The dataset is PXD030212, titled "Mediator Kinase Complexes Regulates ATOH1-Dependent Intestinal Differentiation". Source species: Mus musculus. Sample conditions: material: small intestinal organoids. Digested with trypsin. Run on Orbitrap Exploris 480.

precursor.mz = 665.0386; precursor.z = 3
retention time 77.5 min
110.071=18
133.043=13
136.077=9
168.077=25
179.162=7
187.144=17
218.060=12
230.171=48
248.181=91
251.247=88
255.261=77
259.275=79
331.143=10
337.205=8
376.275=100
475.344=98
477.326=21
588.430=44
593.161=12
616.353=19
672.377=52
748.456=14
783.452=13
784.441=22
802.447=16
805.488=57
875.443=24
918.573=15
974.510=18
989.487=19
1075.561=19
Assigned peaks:
376.275,y(1)
475.344,y(2)
588.430,y(3)
748.456,y(4)
805.488,y(5)
918.573,y(6)
875.443,b(7)
974.510,b(8)
1075.561,b(9)
133.043,immonium C(cam)
230.171,tag ion
Top hit: [TMT6plex]-GDTPSSTVTLGC[Carbamidomethyl]LVK[TMT6plex], 0.99
PTMs: a TMT 6/10/11-plex tag on the N-terminus, carbamidomethylation on C12 and a TMT 6/10/11-plex tag on K15; Precursor mass error: -1.4 ppm; Intensity explained: 42%